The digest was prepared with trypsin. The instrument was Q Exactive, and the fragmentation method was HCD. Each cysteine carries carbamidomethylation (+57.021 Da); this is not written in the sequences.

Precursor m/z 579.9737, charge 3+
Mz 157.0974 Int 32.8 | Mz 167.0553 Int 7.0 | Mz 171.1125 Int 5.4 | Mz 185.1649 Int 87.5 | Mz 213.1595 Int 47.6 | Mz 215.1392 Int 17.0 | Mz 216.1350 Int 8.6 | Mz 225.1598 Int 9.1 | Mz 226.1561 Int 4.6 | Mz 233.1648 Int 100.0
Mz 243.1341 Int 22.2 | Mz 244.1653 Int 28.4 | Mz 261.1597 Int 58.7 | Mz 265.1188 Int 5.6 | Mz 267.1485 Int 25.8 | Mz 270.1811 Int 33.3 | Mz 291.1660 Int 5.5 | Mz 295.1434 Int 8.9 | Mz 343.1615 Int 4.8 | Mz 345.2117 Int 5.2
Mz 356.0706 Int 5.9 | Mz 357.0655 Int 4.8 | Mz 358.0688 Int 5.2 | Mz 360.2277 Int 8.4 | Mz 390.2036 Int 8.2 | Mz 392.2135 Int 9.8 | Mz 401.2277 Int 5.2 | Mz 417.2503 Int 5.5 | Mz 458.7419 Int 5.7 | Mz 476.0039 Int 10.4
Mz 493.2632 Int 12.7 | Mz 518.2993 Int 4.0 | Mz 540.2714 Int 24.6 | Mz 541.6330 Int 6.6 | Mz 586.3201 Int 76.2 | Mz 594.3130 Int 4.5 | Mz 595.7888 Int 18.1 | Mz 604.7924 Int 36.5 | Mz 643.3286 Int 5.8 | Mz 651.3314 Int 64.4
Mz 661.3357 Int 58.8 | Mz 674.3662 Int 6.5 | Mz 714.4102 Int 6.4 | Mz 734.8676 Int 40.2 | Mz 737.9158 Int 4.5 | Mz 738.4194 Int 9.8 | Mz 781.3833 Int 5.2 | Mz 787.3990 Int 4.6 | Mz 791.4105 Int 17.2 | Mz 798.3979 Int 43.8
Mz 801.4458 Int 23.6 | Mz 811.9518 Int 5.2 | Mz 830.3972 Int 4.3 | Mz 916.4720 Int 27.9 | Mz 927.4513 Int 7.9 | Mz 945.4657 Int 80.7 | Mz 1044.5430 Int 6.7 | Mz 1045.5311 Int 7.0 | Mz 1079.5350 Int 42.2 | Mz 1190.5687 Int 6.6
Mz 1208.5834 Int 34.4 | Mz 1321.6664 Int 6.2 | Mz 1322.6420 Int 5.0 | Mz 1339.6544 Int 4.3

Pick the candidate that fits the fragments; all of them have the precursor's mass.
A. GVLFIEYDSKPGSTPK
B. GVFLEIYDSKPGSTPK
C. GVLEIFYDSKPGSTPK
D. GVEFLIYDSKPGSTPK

GVLFIEYDSKPGSTPK (A).

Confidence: confident
Peak labels:
244.1653 → y2
345.2117 → y3
586.3201 → y6
714.4102 → y7
801.4458 → y8
401.2277 → y8(2+)
916.4720 → y9
458.7419 → y9(2+)
1079.5350 → y10
540.2714 → y10(2+)
1208.5834 → y11
604.7924 → y11(2+)
1321.6664 → y12
661.3357 → y12(2+)
734.8676 → y13(2+)
791.4105 → y14(2+)
157.0974 → b2
270.1811 → b3
417.2503 → b4
226.1561 → y2-H2O
1190.5687 → y11-H2O
595.7888 → y11-H2O(2+)
787.3990 → b15-H2O(2+)
185.1649 → int. VL-CO
213.1595 → int. VL
215.1392 → int. IE-CO
216.1350 → int. SK
233.1648 → int. LF-CO
243.1341 → int. IE
261.1597 → int. LF
343.1615 → int. PGST
360.2277 → int. VLF
390.2036 → int. FIE